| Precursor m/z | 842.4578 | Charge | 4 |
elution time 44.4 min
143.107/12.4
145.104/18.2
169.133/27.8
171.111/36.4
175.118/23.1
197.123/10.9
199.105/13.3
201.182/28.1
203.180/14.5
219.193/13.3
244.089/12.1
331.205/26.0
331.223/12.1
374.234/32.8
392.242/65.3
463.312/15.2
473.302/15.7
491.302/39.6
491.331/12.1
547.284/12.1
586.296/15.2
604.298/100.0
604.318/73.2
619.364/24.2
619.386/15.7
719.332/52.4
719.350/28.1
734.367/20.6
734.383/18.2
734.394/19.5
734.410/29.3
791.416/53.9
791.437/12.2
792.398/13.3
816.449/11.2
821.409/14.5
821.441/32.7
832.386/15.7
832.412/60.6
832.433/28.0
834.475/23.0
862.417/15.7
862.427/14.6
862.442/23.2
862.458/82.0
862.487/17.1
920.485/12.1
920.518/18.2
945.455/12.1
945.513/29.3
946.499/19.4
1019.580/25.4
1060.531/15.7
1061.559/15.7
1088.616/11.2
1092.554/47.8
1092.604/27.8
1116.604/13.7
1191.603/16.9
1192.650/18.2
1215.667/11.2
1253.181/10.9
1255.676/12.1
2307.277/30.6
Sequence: [iTRAQ8plex]-SVQDGAPTPVSGEK[iTRAQ8plex]DVVFLIDGSEGVR - 99%
Mods: an iTRAQ 8-plex tag on the N-terminus and an iTRAQ 8-plex tag on K14
Theoretical neutral mass: 3365.7928 Da
Precursor error: +2.8 ppm
Explained intensity: 50%
Bonds covered: 15 of 26
Neutral mass: 3365.802 Da
Interpreted peaks: 171.11 internal-PT-CO | 175.12 y1 | 199.11 internal-PT | 244.09 internal-QD | 331.21 y3 | 392.24 b1 | 463.31 a2 | 473.30 b2-H2O | 491.30 b2 | 547.28 y5 | 586.30 y6-H2O | 604.30 y6 | 619.36 b3 | 719.33 y7 | 734.39 b4 | 791.42 b5 | 832.41 y8 | 862.46 b6 | 945.51 y9 | 1060.53 b8 | 1092.55 y10 | 1253.18 y21++ | 2307.28 y19

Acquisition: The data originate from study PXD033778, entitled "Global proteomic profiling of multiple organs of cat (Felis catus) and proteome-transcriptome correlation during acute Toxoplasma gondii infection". Material from Felis catus was analysed. Experimental condition: time: 7 days post-infection. Protein digestion was performed with trypsin. These spectra were measured on TripleTOF 5600.